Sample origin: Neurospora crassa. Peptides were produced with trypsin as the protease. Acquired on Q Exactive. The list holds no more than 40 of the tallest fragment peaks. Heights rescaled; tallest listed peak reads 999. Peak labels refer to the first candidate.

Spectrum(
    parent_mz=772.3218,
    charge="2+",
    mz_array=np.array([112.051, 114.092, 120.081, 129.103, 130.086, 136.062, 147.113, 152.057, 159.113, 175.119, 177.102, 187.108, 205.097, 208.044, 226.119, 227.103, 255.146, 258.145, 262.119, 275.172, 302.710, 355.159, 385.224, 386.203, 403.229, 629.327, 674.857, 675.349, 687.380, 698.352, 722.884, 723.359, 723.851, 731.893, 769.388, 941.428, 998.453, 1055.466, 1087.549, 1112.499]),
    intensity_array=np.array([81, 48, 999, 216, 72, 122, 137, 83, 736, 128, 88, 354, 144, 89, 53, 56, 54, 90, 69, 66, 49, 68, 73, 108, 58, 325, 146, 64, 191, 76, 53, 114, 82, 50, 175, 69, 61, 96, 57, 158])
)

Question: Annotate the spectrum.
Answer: 120.08: immonium F; 129.10: y_1-H2O; 130.09: y_1-NH3; 147.11: y_1; 159.11: a_2; 177.10: internal-FG-CO; 187.11: b_2; 205.10: internal-FG; 227.10: internal-PE; 258.15: y_2-NH3; 262.12: internal-FGG; 275.17: y_2; 355.16: internal-PEQ; 386.20: y_3-NH3; 403.23: y_3; 629.33: y_5; 698.35: y_6-H3PO4; 769.39: y_7-H3PO4; 941.43: y_9-H3PO4; 998.45: y_10-H3PO4; 1112.50: y_12-H3PO4

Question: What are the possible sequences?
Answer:
1. SVFGGGGDAS[Phospho]PEQQK (0.99)

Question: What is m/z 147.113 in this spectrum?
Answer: The peak at m/z 147.113 is y_1: the last residue (K), charge 1+.